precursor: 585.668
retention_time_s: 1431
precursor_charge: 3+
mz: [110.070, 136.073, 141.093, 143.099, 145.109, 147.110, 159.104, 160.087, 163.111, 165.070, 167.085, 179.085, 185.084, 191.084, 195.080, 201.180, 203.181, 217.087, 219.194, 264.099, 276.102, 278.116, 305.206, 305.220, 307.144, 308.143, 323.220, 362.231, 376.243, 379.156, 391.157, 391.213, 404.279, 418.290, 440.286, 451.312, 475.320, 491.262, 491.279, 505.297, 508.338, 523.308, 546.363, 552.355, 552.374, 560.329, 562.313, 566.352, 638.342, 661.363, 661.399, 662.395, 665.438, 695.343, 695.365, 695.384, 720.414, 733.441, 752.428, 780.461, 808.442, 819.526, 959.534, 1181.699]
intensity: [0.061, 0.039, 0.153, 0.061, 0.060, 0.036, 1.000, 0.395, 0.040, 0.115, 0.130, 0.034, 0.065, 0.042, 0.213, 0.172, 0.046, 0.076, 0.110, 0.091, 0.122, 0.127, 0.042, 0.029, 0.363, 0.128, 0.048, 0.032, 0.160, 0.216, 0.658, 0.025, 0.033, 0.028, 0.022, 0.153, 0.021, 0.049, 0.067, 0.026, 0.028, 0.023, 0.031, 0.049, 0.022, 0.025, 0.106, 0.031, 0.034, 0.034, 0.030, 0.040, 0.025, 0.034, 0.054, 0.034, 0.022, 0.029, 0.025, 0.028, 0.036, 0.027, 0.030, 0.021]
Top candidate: (+304.21)-AFDGLQGPLTK(+304.21), 90%
Calculated mass: 1754.0188 Da
Cleavages seen: 9 of 10
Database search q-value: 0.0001
Observed mass: 1753.982 Da
Order not fixed by the main ion series: G7-P8
Peak assignments: 451.312: y1 | 552.374: y2 | 665.438: y3 | 819.526: y5 | 376.243: b1 | 523.308: b2 | 638.342: b3 | 695.365: b4 | 808.442: b5 | 505.297: b2-H2O

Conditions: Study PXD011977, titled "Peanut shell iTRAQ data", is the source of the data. The sample derives from Arachis hypogaea. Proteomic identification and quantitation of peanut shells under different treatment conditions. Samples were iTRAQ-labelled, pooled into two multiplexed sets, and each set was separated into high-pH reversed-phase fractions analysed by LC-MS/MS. Conditions of this sample: run type: fraction series; material: shell; extract: high-pH reversed-phase peptide fraction; itraq channels: mixed treatment conditions. Proteins were digested with trypsin. Spectra from TripleTOF 5600.